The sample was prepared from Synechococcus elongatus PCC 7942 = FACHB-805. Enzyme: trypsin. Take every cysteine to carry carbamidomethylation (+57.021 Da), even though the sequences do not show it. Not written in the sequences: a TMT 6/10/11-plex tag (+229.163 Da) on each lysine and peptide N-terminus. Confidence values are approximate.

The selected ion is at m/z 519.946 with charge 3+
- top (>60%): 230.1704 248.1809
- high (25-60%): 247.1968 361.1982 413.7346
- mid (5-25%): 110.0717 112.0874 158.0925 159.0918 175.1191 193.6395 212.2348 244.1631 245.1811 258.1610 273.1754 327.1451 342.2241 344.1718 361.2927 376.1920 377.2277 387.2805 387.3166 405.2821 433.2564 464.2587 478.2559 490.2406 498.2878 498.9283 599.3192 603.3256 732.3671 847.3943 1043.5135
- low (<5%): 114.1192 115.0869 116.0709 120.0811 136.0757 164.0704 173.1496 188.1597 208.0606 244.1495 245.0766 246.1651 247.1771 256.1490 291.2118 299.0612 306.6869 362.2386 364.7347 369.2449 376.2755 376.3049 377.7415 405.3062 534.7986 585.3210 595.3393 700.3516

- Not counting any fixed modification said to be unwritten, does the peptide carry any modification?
  No, none to report.

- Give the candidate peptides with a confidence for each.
  REPVDELEWR, probability 0.99

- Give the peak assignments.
  y1 175.1191
y2 361.1982
y3 490.2406
y4 603.3256
y5 732.3671
y6 847.3943
y8 1043.5135
b1(2+) 193.6395
b2(2+) 258.1610
b3(2+) 306.6869
b5(2+) 413.7346
b6(2+) 478.2559
b7(2+) 534.7986
b8(2+) 599.3192
y1-17 158.0925
y2-17 344.1718
b2-17 498.2878
b3-17 595.3393
R-17 immonium 112.0874
W immonium 159.0918
cleaved tag 230.1704